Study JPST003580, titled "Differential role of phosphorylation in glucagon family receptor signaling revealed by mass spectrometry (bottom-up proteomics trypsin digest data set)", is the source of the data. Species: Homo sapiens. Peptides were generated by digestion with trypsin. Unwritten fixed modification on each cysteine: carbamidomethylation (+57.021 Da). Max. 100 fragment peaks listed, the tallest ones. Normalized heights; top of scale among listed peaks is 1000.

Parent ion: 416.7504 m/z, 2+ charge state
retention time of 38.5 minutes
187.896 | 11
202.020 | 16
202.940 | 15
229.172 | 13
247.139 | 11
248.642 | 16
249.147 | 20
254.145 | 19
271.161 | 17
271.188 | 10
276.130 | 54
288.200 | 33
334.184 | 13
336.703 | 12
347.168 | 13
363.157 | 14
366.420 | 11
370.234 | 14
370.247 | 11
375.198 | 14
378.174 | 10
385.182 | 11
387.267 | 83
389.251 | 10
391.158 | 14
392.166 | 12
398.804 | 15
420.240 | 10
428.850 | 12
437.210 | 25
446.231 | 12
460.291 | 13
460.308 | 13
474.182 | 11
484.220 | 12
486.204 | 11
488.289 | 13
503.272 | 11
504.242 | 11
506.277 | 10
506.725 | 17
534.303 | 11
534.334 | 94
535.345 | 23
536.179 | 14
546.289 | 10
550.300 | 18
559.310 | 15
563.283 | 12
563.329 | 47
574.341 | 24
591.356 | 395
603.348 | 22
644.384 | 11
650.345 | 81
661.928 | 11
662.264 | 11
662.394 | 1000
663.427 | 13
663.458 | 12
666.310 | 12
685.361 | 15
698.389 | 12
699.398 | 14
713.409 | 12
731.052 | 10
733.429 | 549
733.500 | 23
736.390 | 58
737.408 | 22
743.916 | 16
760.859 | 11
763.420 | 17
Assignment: VAAGFVLR
Probability: 0.99
Modified residues: none
Molecular formula: C39H65N11O9
Share of listed intensity explained: 69%
From protein: Gastric inhibitory polypeptide receptor (GIPR, P48546)
Protein positions: 94-101
Observed mass: 831.486 Da
Cleavage: one end was not made by the enzyme
Order not shown by the fragments: L7-R8
Peak assignments:
  276.13 internal AGF
  288.20 y2
  347.17 internal AAGF
  375.20 internal AGFV
  387.27 y3
  446.23 b5
  534.33 y4
  591.36 y5
  662.39 y6
  733.43 y7